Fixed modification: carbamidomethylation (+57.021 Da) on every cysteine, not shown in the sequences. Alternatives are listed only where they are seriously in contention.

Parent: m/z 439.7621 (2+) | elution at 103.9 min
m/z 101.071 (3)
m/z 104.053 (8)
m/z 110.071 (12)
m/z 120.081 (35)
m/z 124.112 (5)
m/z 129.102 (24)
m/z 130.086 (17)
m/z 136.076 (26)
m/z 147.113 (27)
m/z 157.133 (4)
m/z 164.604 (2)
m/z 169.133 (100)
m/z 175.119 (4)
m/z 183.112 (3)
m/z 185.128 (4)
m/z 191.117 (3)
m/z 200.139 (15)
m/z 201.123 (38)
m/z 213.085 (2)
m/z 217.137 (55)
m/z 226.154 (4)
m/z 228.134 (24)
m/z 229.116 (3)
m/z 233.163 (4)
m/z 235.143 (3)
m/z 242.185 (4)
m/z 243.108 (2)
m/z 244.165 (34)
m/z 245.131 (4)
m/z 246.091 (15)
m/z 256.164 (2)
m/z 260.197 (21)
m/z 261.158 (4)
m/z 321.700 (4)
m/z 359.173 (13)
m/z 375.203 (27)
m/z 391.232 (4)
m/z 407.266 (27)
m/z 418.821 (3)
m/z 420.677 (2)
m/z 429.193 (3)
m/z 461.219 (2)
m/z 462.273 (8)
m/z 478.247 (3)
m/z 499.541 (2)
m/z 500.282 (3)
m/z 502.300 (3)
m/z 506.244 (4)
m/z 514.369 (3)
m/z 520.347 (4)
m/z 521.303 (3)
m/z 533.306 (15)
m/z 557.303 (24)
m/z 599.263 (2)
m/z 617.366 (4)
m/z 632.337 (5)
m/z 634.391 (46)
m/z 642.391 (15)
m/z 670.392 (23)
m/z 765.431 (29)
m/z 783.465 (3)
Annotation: 147.113 y1+ +K, 260.197 y2+ +L, 407.266 y3+ +F, 520.347 y4+ +I, 634.391 y5+ +N, 765.431 y6+ +M, 245.131 b2+ +LM, 359.173 b3+ +N, 129.102 y1-H2O+, 130.086 y1-NH3+, 242.185 y2-H2O+, 617.366 y5-NH3+, 217.137 a2+, 375.203 int NIF, 506.244 int MNIF, 104.053 imm. M, 120.081 imm. F
Hits:
1. LMNIFLK (prob. 99%)
Modifications: none | Formula: C42H71N9O9S | Calculated mass: 877.5095 Da | Precursor mass error: +0.1 ppm | Bond coverage: 6 of 6 | Protein: Complement C3 (C3, P01024) | Protein's organism: Homo sapiens | Observed mass: 877.510 Da | Order not fixed by the main ion series: none

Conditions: Derived from Homo sapiens. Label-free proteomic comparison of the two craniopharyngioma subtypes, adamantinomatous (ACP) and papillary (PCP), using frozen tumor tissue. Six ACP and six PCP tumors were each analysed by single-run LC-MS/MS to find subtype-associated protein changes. Experimental condition: material: tumor tissue; clinical group: papillary craniopharyngioma. The peptides result from digestion with trypsin. Instrument = Q Exactive Plus; fragmentation = HCD.